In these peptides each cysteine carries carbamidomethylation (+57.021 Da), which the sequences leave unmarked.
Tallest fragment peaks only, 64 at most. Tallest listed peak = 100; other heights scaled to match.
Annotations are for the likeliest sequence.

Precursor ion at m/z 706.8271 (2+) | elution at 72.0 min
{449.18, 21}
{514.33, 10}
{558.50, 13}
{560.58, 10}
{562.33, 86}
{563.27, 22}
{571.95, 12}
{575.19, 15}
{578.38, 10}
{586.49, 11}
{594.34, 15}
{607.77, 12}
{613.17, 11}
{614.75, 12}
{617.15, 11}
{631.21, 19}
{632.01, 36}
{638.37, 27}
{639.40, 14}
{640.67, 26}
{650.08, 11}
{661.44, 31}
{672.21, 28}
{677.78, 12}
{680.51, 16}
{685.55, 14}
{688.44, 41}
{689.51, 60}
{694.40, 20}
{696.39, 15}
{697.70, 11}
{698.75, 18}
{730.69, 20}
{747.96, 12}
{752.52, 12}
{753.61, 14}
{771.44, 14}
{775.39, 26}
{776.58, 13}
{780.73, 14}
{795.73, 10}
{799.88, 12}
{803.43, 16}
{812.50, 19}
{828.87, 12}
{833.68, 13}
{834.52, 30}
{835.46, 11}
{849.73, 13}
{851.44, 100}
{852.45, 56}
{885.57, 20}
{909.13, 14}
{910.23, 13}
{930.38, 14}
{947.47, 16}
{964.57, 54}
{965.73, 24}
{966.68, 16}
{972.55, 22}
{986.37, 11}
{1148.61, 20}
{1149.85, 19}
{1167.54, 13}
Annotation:
449.18,y4
562.33,y5 +I
661.44,y6 +V
775.39,y7 +N
638.37,b5
752.52,b6 +N
851.44,b7 +V
964.57,b8 +I
947.47,b8-17
1148.61,b10-18
563.27,y5 13C
639.40,b5 13C
776.58,y7 13C
852.45,b7 13C
965.73,b8 13C
Proposed sequence: LDMFMNVIDSLD 60%
Precursor neutral mass: 1411.640 Da

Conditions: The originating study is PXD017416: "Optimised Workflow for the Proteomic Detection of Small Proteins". Organism of origin: Bacillus subtilis subsp. subtilis str. 168. Conditions of this sample: strain: 168 trp+; material: cells (intracellular proteins); extract: Arg-C digest; method: LTQ Orbitrap Elite, CID. Fragment ions were generated by CID. Fragments were measured at unit resolution, so match them within 0.5 m/z.